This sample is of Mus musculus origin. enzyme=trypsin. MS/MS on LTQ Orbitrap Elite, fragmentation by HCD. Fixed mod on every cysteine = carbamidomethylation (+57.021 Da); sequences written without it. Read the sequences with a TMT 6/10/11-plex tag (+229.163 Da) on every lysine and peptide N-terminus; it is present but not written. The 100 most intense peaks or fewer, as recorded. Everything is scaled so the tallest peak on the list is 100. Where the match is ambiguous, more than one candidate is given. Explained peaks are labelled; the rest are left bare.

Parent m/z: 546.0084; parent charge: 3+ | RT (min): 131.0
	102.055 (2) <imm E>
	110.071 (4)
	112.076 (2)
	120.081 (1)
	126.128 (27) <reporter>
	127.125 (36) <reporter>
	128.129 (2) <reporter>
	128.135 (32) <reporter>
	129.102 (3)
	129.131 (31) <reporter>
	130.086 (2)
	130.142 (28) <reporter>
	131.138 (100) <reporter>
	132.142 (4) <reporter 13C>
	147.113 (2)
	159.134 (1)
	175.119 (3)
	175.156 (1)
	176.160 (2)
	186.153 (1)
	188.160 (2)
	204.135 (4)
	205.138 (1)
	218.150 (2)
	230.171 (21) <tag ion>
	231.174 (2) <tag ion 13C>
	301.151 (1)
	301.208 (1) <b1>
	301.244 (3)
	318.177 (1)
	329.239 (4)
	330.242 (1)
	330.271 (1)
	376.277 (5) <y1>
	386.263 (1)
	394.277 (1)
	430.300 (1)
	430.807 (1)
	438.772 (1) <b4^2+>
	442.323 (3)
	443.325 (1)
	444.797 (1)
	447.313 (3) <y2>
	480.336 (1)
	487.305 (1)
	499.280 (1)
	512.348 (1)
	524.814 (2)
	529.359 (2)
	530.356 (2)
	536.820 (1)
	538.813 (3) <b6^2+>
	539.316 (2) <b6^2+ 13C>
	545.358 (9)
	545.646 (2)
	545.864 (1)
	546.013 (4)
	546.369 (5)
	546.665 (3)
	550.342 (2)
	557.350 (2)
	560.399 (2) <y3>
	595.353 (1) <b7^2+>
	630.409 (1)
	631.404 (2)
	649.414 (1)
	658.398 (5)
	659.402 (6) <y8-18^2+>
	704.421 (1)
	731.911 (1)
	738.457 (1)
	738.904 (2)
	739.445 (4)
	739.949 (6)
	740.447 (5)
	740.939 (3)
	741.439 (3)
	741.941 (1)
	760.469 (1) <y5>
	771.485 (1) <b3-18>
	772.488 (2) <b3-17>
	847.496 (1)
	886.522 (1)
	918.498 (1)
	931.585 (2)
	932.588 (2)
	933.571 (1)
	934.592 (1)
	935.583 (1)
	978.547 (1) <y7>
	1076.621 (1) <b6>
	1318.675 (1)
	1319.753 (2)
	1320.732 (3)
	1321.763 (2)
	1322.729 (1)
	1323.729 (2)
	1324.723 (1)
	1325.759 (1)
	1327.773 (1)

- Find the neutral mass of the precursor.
  (m/z − 1.00728) × 3 = 1635.003 Da.

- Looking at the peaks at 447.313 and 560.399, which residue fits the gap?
  The observed gap, 113.086, agrees with the residue mass of leucine or isoleucine (L/I), 113.084.

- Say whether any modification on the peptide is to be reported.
  No reportable modification.

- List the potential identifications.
  AKMSAELAK
Probability: 0.99
Close rivals: none in contention

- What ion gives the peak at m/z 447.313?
  The signal at m/z 447.313 is annotated y2: the last 2 residues (AK), charge 1+.

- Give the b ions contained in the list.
  b1, b4, b6 and b7.

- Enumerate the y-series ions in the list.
  y1, y2, y3, y5 and y7.